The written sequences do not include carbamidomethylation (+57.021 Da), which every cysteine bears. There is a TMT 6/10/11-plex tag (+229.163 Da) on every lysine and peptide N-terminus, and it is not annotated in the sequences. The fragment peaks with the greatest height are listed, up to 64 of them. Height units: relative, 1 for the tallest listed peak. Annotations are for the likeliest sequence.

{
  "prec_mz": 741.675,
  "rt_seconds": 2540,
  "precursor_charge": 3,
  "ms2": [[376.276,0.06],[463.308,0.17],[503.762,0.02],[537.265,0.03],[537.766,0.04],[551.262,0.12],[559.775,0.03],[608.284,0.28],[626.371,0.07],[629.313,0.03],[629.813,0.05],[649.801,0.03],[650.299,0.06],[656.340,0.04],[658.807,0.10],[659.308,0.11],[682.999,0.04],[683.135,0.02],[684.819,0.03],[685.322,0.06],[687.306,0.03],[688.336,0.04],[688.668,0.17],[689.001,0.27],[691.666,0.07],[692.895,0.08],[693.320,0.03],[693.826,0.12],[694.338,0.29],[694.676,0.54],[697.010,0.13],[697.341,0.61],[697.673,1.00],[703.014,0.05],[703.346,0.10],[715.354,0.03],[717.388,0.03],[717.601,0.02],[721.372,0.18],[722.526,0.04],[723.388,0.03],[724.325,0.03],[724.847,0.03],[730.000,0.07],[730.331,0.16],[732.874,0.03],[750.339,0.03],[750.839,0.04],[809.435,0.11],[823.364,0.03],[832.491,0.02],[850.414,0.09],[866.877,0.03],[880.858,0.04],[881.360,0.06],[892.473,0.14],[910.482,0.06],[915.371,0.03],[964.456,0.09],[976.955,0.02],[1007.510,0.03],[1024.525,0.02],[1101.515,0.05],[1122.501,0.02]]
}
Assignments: y1 +K (376.276), y2 +S (463.308), y3 +Y (626.371), y7 (1122.501), y9++ +NH (687.306), b4 (721.372), b5 +E (850.414), b6 +N (964.456), b7 +H (1101.515), b7++ (551.262), b8++ +N (608.284), b9++ +T (658.807), b12++ +S(ph)NY (880.858), y4-NH3 (723.388), y5-H3PO4 (809.435), y6-H3PO4 (910.482), y7-H3PO4 (1024.525), b9-H2O++ (649.801), b9-NH3++ (650.299), b10-H3PO4++ (693.320), b11-H3PO4++ (750.339), b13-H2O++ (915.371), b9++ iso1 (659.308), b11-H3PO4++ iso1 (750.839), b12++ iso1 (881.360)
First choice: NVYDENHNTS(ph)NYSK [very likely] or NVYDENHNT(ph)SNYSK [long shot]
The doubt is over which residue is modified.
Modifications: phosphorylation on S10; Monoisotopic mass: 2222.0047 Da; Cleavages seen: 9 of 13; Protein: Conserved oligomeric Golgi complex subunit 2, putative (PF3D7_1130500, Q8II59); Protein positions: 730-743; Observed mass: 2222.003 Da; Residues the ladder does not order: N1-D4, S10-N11

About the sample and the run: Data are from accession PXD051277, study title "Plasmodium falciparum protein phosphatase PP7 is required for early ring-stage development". Sample origin: Plasmodium falciparum 3D7. Recorded for this sample: strain: 3D7 DiCre PP7-HA:loxP; material: schizonts (saponin-lysed parasite pellet); medium: RPMI 1640 with Albumax II in human erythrocytes; extract: SMOAC phosphopeptide enrichment, basic reversed-phase fractionation; tmt channels: vehicle (DMSO) vs rapamycin-induced PP7 disruption, 5 each; fraction: fraction 4. Enzyme used for proteolysis: trypsin. Instrument used: Orbitrap Eclipse. Fragmentation used: CID.